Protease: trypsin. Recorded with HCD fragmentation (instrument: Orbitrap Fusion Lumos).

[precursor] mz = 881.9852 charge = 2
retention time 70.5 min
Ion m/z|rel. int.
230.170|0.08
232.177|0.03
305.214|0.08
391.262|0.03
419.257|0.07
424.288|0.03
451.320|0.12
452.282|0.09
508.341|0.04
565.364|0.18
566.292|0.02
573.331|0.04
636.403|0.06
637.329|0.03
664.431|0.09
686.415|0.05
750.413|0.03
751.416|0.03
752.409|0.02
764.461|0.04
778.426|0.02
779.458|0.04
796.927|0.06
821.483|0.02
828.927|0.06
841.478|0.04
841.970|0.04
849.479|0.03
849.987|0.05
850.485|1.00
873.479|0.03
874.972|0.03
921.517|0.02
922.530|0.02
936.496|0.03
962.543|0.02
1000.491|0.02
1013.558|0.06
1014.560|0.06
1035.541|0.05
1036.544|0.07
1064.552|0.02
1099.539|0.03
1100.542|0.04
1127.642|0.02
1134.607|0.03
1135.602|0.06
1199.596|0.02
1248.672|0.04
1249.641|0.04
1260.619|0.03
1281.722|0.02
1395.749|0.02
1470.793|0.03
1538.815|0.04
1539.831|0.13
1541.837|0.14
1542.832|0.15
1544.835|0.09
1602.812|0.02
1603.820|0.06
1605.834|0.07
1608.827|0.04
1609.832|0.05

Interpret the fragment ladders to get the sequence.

Neutral mass 1761.956 Da (precursor m/z 881.9852, 2+).

The y series goes from the C-terminus, and its starting value is water plus a proton (19.018):
y1 451.320: +432.302 = K(+304.21)
y2 508.341: +57.021 = G
y3 565.364: +57.023 = G
y4 664.431: +99.067 = V
y5 779.458: +115.027 = D
y7 1013.558: +234.100 = possibly A + Y, or F + S, or H + P
Subtract the last y ion from the whole peptide (MH+): 749.41 = a stretch of undetermined residues

The b series is read from the N-terminus and starts from a proton (1.007):
b1 419.257: +418.250 = N with the terminal +304.21
b2 566.292: +147.035 = M(+15.99)
b3 637.329: +71.037 = A
b4 750.413: +113.084 = L/I
b ion 1099.539: +349.126 = possibly W + Y

Together the steps give [TMTpro]-NM[Oxidation]AL<gap 234.100>DVGGK[TMTpro], with each open stretch written as its mass. L = Leu or Ile.

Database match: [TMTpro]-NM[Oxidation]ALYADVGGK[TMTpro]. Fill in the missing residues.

YA accounts for the 234.100 gap (calc. 234.100).
Total: 1761.958 Da calculated, 1761.956 Da from the precursor.

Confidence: 99%
Fragment assignments:
- y3, 565.364
- y1, 451.320
- y4, 664.431
- cleaved tag, 305.214
- b1, 419.257
- y7 isotope, 1014.560
- y7, 1013.558
- parent-CH4SO²⁺, 849.987
- b7-CH4SO, 1035.541
- b4-CH4SO, 686.415
- y5, 779.458
- b7 isotope, 1100.542
- b3-CH4SO, 573.331
- y2, 508.341
- b5-CH4SO, 849.479
- b7, 1099.539
- parent-NH3²⁺, 873.479
- b3, 637.329
- b8-CH4SO, 1134.607
- b4, 750.413
- a1, 391.262
- b2, 566.292